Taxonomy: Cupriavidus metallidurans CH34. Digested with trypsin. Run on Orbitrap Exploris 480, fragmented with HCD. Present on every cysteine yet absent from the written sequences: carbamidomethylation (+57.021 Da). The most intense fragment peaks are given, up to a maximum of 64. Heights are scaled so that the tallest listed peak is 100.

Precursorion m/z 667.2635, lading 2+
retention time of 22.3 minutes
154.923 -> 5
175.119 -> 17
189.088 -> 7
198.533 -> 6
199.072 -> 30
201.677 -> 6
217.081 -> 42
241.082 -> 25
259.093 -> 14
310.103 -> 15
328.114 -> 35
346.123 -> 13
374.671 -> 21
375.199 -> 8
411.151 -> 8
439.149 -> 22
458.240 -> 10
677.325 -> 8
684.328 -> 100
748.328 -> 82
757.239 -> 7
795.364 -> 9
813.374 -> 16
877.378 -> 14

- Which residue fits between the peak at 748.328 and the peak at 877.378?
  The two peaks differ by 129.050; this matches glutamate (E), residue mass 129.043.

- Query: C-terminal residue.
  Arginine, written R.

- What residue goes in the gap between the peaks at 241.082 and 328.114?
  The residue mass of serine (S) is 87.032, which matches the gap of 87.032.

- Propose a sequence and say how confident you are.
  (pyro)-QESEEPEM(ox)AER (prob. 99%)

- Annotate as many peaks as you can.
  m/z 175.119: y1+
m/z 189.088: int(ES-CO)
m/z 199.072: int(ES-H2O)
m/z 217.081: int(ES)
m/z 241.082: b2+
m/z 259.093: int(EE)
m/z 310.103: b3-H2O+
m/z 328.114: b3+
m/z 346.123: int(ESE)
m/z 374.671: y6++
m/z 375.199: y3+
m/z 439.149: b4-H2O+
m/z 684.328: y6-CH4SO+
m/z 748.328: y6+
m/z 813.374: y7-CH4SO+
m/z 877.378: y7+

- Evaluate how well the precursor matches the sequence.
  Computed m/z 667.2643, giving -1.1 ppm error.

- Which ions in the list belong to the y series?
  y1, y3, y6 and y7.